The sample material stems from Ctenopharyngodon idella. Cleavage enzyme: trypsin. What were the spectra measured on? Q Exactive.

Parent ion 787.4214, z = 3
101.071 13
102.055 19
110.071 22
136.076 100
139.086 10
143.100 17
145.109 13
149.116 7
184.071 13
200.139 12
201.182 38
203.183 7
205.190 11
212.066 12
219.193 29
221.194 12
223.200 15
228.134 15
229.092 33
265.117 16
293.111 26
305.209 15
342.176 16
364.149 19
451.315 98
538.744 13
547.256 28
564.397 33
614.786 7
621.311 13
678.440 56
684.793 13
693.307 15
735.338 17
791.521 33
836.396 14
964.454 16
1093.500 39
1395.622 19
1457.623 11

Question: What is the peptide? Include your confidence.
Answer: NNIQHQTQEYEALLNIK[iTRAQ8plex]
Confidence: confident
Could also be: none found

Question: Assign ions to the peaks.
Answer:
Imm-Q 101.071
Imm-E 102.055
Imm-H 110.071
Imm-Y 136.076
int NI-CO 200.139
b2-NH3 212.066
int NI 228.134
b2 229.092
int EY-CO 265.117
int EY 293.111
intact tag 305.209
b3 342.176
int YEA 364.149
y1 451.315
b9-NH3^2 538.744
b9^2 547.256
y2 564.397
y3 678.440
b11-NH3^2 684.793
b11^2 693.307
b6 735.338
y4 791.521
b7 836.396
b8 964.454
b9 1093.500

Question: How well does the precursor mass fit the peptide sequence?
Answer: Since the calculated m/z is 787.4219, the error works out to -0.6 ppm.

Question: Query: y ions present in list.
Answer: y1, y2, y3 and y4.

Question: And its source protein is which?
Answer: Keratin (A0A5A4CYN7), residues 104 to 120.

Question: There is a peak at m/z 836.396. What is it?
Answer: That's b7 at m/z 836.396, in other words the first 7 residues (NNIQHQT), charge 1+.